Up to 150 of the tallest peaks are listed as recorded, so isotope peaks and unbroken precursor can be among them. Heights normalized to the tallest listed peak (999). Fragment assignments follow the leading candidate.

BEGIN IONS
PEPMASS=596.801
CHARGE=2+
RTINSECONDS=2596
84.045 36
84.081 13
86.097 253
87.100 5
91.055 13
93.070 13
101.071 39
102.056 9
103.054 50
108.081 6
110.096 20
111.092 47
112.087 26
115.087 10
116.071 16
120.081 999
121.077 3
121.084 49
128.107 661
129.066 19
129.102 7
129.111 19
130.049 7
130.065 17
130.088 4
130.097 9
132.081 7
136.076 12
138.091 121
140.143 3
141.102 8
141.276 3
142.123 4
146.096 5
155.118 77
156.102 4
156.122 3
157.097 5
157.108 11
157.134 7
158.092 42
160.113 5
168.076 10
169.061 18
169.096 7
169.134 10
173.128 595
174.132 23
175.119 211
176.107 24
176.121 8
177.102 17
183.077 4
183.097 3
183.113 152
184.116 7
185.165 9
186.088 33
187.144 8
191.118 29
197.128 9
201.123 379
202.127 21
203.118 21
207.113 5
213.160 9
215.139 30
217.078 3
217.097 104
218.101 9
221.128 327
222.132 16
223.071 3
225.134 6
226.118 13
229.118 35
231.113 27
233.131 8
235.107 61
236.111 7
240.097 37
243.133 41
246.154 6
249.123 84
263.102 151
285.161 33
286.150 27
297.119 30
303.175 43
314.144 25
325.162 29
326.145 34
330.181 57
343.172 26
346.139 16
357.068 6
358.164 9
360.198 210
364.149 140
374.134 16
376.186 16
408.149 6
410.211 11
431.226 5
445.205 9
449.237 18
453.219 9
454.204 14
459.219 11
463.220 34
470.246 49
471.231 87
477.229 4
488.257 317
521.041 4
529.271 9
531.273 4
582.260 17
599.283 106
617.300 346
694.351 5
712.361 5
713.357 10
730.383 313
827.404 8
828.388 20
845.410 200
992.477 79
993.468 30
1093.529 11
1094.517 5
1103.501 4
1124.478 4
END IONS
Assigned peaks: 175.12 y1 +R; 303.18 y2 +Q; 360.20 y3 +G; 488.26 y4 +Q; 617.30 y5 +E; 730.38 y6 +I; 845.41 y7 +D; 992.48 y8 +F; 1093.53 y9 +T; 201.12 b2 +VT; 463.22 b4 +FD; 157.11 y1-18; 158.09 y1-17; 286.15 y2-17; 343.17 y3-17; 470.25 y4-18; 471.23 y4-17; 713.36 y6-17; 827.40 y7-18; 828.39 y7-17; 183.11 b2-18; 330.18 b3-18; 445.21 b4-18; 173.13 a2; 186.09 int(QG); 215.14 int(IE-28); 221.13 int(TF-28); 229.12 int(DI); 231.11 int(TF-18); 235.11 int(FD-28); 243.13 int(IE); 249.12 int(TF); 263.10 int(FD); 314.14 int(QGQ); 346.14 int(TFD-18); 364.15 int(TFD); 376.19 int(FDI); 84.05 imm. E-18; 86.10 imm. L/I; 101.07 imm. Q; 102.06 imm. E; 112.09 imm. R-17; 120.08 imm. F; 87.10 imm. L/I 13C; 121.08 imm. F 13C; 174.13 a2 13C; 176.12 y1 13C; 184.12 b2-18 13C; 202.13 b2 13C; 222.13 int(TF-28) 13C; 236.11 int(FD-28) 13C
Interpretation: VTFDIEQGQR (near certain)
Monoisotopic mass: 1191.5884 Da | Bonds covered: 9 of 9 | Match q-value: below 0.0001

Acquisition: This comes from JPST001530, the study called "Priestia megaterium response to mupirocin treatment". Origin (species): Priestia megaterium NBRC 15308 = ATCC 14581. Sample conditions: strain: NBRC 15308 (ATCC 14581). The protease used was trypsin. Acquired on Q Exactive.